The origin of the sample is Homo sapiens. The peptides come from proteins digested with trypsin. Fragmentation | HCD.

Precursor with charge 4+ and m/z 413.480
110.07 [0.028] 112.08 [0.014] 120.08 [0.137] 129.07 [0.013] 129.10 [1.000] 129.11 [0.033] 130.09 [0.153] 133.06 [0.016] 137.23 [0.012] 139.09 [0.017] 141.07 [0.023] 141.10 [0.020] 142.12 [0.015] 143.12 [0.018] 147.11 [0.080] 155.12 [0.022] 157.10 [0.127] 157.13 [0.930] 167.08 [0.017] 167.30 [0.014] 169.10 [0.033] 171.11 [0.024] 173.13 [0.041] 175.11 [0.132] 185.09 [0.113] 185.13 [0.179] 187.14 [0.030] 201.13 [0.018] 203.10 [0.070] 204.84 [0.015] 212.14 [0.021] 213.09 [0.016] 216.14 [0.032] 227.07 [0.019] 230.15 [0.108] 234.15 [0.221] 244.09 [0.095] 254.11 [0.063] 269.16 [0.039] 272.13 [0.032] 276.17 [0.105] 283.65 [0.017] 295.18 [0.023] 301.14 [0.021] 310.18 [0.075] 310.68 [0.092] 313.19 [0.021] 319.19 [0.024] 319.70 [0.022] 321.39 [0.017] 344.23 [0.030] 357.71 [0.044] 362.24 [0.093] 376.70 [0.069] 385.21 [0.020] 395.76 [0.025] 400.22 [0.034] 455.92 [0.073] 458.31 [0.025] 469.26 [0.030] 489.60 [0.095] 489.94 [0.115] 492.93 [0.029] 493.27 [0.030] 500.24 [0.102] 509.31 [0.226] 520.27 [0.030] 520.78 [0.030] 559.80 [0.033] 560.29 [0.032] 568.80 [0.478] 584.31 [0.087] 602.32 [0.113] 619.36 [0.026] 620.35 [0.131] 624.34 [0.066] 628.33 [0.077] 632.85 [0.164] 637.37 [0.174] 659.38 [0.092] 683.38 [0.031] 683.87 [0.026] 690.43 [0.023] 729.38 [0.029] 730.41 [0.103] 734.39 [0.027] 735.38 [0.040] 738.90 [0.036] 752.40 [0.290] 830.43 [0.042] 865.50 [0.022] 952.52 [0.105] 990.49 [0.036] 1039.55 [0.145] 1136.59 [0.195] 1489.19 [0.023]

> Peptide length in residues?
Its length is 15 residues.

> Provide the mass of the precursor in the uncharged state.
Applying (m/z − 1.00728) × 4 yields 1649.891 Da.

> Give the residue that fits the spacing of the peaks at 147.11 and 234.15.
The step is 87.04; serine (S) has residue mass 87.03 and matches it.

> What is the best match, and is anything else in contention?
ALTTKPSSLDQFKSK (good, 90%)

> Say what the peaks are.
129.10 -> y1-H2O, 157.13 -> a2, 568.80 -> y10^2, 752.40 -> y6, 509.31 -> y4, 234.15 -> y2, 1136.59 -> y10, 185.13 -> b2, 637.37 -> y5, 632.85 -> y11^2, 130.09 -> y1-NH3, 1039.55 -> y9, 120.08 -> F immonium, 175.11 -> internal-TT-CO, 620.35 -> y5-NH3, 157.10 -> internal-PS-CO, 489.94 -> y13^3+i, 185.09 -> internal-PS, 230.15 -> internal-TK, 276.17 -> internal-FK, 952.52 -> y8, 500.24 -> internal-PSSLD, 489.60 -> y13^3, 244.09 -> internal-DQ, 362.24 -> y3, 310.68 -> y5-NH3^2, 147.11 -> y1, 310.18 -> y5-H2O^2, 455.92 -> y12^3, 203.10 -> internal-TT, 376.70 -> y6^2, 624.34 -> y11-NH3^2, 254.11 -> internal-PSS-H2O, 173.13 -> internal-SL-CO, 400.22 -> internal-KPSS, 559.80 -> y10-H2O^2, 216.14 -> y2-H2O, 272.13 -> internal-PSS, 560.29 -> y10-NH3^2, 683.38 -> y12^2, 520.78 -> y9^2+i, 344.23 -> y3-H2O, 520.27 -> y9^2, 734.39 -> y6-H2O, 619.36 -> y5-H2O, 319.19 -> y5^2, 295.18 -> internal-KPS-H2O, 313.19 -> internal-KPS, 212.14 -> internal-TK-H2O, 385.21 -> b8-NH3^2, 201.13 -> internal-SL, 167.08 -> internal-PS-H2O

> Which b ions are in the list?
b2.